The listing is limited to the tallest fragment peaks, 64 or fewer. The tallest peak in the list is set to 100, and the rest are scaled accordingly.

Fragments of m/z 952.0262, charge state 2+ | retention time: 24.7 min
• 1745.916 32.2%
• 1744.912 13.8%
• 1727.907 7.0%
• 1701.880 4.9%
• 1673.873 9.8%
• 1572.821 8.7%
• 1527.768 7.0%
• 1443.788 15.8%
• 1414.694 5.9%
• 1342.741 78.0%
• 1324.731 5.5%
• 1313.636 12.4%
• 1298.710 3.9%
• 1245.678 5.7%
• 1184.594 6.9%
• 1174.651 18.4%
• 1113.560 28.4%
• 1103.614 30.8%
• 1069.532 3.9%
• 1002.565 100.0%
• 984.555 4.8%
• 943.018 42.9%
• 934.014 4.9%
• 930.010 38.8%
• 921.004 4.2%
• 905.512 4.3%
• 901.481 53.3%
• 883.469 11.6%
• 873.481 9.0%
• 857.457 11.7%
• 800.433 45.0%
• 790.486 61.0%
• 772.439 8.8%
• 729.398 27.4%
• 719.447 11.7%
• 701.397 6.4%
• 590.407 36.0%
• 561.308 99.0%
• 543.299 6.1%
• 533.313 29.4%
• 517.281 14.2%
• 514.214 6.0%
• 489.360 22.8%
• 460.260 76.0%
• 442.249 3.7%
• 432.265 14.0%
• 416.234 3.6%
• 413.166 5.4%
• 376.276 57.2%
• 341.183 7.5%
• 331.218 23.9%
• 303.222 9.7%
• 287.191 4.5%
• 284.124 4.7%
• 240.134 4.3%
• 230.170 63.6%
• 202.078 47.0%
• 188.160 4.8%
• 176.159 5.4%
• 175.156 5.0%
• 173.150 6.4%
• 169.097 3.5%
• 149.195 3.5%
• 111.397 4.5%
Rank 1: (+229.16)-TETPAATPDAETLK(+229.16) - 0.99
Chemical formula: C77[13C]8H141N17[15N]2O29
Share of listed intensity explained: 82%
Bond coverage: 13 of 13
From protein: Dihydrolipoamide acetyltransferase component of pyruvate dehydrogenase complex (EG352_04380, A0AAD0YYC0)
Residues: 91-104
Stretches of unproven order: none
Explained peaks:
- y(1), 376.276
- y(2), 489.360
- y(3), 590.407
- y(4), 719.447
- y(5), 790.486
- y(6), 905.512
- y(7), 1002.565
- y(8), 1103.614
- y(9), 1174.651
- y(10), 1245.678
- y(11), 1342.741
- y(12), 1443.788
- y(13), 1572.821
- b(1), 331.218
- b(2), 460.260
- b(3), 561.308
- b(5), 729.398
- b(6), 800.433
- b(7), 901.481
- b(9), 1113.560
- b(10), 1184.594
- b(11), 1313.636
- b(12), 1414.694
- b(13), 1527.768
- y(7)-H2O, 984.555
- y(11)-H2O, 1324.731
- b(2)-H2O, 442.249
- b(3)-H2O, 543.299
- b(7)-H2O, 883.469
- a(1), 303.222
- a(2), 432.265
- a(3), 533.313
- a(6), 772.439
- a(7), 873.481
- parent-H2O++, 943.018
- int PA, 169.097
- int PAA, 240.134
- int PDA, 284.124
- int TPAA, 341.183
- int PDAE, 413.166
- int PDAET, 514.214
- tag ion, 230.170

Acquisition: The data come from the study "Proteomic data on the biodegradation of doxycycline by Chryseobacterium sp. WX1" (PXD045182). Organism: Chryseobacterium sp. P567. Proteins were proteolysed with trypsin. MS2 spectra: HCD, acquired on Orbitrap Exploris 480.